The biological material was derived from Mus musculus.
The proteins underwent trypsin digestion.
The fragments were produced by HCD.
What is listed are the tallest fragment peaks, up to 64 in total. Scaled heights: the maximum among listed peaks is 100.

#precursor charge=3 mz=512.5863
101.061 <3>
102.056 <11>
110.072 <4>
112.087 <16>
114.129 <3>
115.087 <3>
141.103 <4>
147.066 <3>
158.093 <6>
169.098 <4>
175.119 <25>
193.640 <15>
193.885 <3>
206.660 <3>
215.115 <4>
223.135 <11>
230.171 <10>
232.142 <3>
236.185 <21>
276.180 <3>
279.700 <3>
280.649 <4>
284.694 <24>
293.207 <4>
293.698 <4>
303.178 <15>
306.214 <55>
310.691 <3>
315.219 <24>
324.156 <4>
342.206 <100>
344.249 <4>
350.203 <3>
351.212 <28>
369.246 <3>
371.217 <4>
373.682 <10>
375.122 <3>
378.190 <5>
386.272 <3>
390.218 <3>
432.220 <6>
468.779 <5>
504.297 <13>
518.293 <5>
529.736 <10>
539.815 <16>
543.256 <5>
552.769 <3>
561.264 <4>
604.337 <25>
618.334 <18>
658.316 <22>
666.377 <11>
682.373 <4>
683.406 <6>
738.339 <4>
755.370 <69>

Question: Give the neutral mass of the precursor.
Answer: 1534.737 Da, where the mass equals 3 times (m/z − 1.00728).

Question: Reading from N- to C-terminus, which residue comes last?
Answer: Arginine, symbol R.

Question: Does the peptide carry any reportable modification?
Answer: Yes. Modification list: a TMT 6/10/11-plex tag on the N-terminus and phosphorylation on S3.

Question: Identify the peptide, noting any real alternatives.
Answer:
#1 [TMT6plex]-RLS[Phospho]DPPEEAGR (confidence 99%)

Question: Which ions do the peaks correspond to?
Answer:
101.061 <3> [n/a]
102.056 <11> [immonium E]
110.072 <4> [n/a]
112.087 <16> [immonium R-NH3]
114.129 <3> [n/a]
115.087 <3> [n/a]
141.103 <4> [n/a]
147.066 <3> [n/a]
158.093 <6> [y(1)-NH3]
169.098 <4> [n/a]
175.119 <25> [y(1)]
193.640 <15> [b(1)^2+]
193.885 <3> [n/a]
206.660 <3> [n/a]
215.115 <4> [y(2)-NH3]
223.135 <11> [n/a]
230.171 <10> [whole tag]
232.142 <3> [y(2)]
236.185 <21> [n/a]
276.180 <3> [n/a]
279.700 <3> [n/a]
280.649 <4> [n/a]
284.694 <24> [b(3)-H3PO4^2+]
293.207 <4> [n/a]
293.698 <4> [n/a]
303.178 <15> [y(3)]
306.214 <55> [n/a]
310.691 <3> [n/a]
315.219 <24> [n/a]
324.156 <4> [int. PPE]
342.206 <100> [b(4)-H3PO4^2+]
344.249 <4> [n/a]
350.203 <3> [n/a]
351.212 <28> [n/a]
369.246 <3> [n/a]
371.217 <4> [n/a]
373.682 <10> [n/a]
375.122 <3> [n/a]
378.190 <5> [y(7)^2+]
386.272 <3> [b(1)]
390.218 <3> [n/a]
432.220 <6> [y(4)]
468.779 <5> [n/a]
504.297 <13> [n/a]
518.293 <5> [n/a]
529.736 <10> [n/a]
539.815 <16> [n/a]
543.256 <5> [y(5)-H2O]
552.769 <3> [b(7)^2+]
561.264 <4> [y(5)]
604.337 <25> [n/a]
618.334 <18> [n/a]
658.316 <22> [y(6)]
666.377 <11> [n/a]
682.373 <4> [n/a]
683.406 <6> [b(4)-H3PO4]
738.339 <4> [y(7)-NH3]
755.370 <69> [y(7)]

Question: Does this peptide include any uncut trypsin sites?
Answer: 1; cleavage was missed after R1.

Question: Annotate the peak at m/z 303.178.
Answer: What appears at m/z 303.178 is y(3), namely the last 3 residues (AGR), charge 1+.

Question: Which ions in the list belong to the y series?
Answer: y1, y2, y3, y4, y5, y6 and y7.

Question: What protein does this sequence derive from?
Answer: COX assembly mitochondrial protein 2 homolog (Cmc2, Q8K199), residues 69 to 79.